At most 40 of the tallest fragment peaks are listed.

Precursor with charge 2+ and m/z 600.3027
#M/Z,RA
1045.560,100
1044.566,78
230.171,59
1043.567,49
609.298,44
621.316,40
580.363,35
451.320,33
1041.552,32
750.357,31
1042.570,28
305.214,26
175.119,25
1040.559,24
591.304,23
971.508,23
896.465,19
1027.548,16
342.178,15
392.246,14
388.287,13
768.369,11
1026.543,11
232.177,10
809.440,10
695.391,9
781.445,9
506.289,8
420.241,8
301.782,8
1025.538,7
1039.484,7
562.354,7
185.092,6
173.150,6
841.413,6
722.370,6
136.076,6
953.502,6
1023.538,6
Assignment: (tmtpro)-NGDYSPSR (0.90)
Mods: a TMTpro tag on the N-terminus
Order not shown by the fragments: N1-D3, Y4-S5, P6-S7
Identified fragments:
y1 +R 175.119
y5 609.298
b3 +(tmtpro)-NGD 591.304
b5 +YS 841.413
y3-NH3 342.178
imm Y 136.076
cleaved tag 305.214

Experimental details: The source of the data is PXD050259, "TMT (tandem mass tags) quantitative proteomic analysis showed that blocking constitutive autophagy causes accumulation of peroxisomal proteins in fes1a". The sample derives from Arabidopsis thaliana. Enzymatic digestion was performed using trypsin. Run on Q Exactive HF, fragmented with HCD.